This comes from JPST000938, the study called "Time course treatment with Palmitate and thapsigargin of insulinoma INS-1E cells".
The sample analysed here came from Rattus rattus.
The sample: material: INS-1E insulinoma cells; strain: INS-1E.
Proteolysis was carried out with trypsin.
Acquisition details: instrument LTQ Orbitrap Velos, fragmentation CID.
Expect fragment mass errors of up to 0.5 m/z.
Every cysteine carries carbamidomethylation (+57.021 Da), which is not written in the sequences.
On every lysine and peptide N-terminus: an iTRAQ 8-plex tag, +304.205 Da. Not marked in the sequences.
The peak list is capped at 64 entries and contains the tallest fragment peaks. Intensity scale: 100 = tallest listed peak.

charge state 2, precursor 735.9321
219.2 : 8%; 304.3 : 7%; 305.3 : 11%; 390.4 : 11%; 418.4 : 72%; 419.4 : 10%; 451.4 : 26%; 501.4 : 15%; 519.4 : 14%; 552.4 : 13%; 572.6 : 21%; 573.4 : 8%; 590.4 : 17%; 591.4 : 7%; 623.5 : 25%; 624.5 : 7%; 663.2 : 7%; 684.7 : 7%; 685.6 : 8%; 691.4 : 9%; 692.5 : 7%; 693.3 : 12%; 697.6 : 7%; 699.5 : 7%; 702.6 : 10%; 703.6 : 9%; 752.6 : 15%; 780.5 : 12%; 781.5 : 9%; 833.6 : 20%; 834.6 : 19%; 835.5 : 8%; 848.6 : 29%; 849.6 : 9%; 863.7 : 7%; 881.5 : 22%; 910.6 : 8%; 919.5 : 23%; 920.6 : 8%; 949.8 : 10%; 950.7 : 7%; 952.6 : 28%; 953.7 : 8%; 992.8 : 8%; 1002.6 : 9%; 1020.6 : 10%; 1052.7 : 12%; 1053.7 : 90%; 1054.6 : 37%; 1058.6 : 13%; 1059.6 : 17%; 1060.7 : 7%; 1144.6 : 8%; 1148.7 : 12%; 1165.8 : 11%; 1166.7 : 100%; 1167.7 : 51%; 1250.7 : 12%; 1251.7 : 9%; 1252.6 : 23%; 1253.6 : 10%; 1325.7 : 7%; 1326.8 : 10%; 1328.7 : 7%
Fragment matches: 451.4 [y1], 552.4 [y2], 623.5 [y3], 752.6 [y4], 881.5 [y5], 952.6 [y6], 1053.7 [y7], 418.4 [b1], 519.4 [b2], 590.4 [b3], 848.6 [b5], 919.5 [b6], 1020.6 [b7], 863.7 [y5-H2O], 501.4 [b2-H2O], 572.6 [b3-H2O], 1002.6 [b7-H2O], 390.4 [a1], 419.4 [b1 M+1], 573.4 [b3-H2O M+1], 591.4 [b3 M+1], 624.5 [y3 M+1], 849.6 [b5 M+1], 920.6 [b6 M+1], 953.7 [y6 M+1], 1054.6 [y7 M+1]
Possible peptides:
- ITAEEATK, probability 99%
Mods: only the fixed ones; Error: -3.7 ppm; Share of listed intensity explained: 51%; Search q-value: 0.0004; Protein match: ATP-dependent 6-phosphofructokinase (Pfkm, A0A0G2KBC7); Residues: 216-223; Residues the ladder does not order: none